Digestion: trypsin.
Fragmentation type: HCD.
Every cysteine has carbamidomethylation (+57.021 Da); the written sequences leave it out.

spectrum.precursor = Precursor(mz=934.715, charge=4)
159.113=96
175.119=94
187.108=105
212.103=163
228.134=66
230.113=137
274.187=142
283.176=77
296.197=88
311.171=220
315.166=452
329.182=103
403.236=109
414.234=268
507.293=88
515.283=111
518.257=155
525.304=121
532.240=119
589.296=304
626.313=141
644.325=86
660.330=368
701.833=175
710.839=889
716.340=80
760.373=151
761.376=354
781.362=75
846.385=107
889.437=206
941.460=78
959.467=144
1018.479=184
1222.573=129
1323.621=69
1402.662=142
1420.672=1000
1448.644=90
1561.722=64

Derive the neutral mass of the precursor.
Result 3734.831 Da; calc: (m/z − 1.00728) × 4.

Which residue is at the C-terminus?
The residue is arginine (R).

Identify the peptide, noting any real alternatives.
SVQVTESDLGSESELLVTIGATVPTGFEQTAADEVR - almost certain, 99%

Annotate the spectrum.
159.113 is a2; 175.119 is y1; 187.108 is b2; 212.103 is QT-H2O internal; 228.134 is VQ internal; 230.113 is QT internal; 274.187 is y2; 311.171 is QVT-H2O internal; 315.166 is b3; 329.182 is QVT internal; 414.234 is b4; 515.283 is b5; 518.257 is y4; 532.240 is PTGFE internal; 589.296 is y5; 626.313 is b6-H2O; 644.325 is b6; 660.330 is y6; 701.833 is y13-H2O^2+; 710.839 is y13^2+; 760.373 is y14^2+; 761.376 is y7; 846.385 is b8; 889.437 is y8; 941.460 is b9-H2O; 959.467 is b9; 1018.479 is y9; 1222.573 is y11; 1323.621 is y12; 1402.662 is y13-H2O; 1420.672 is y13; 1448.644 is b14; 1561.722 is b15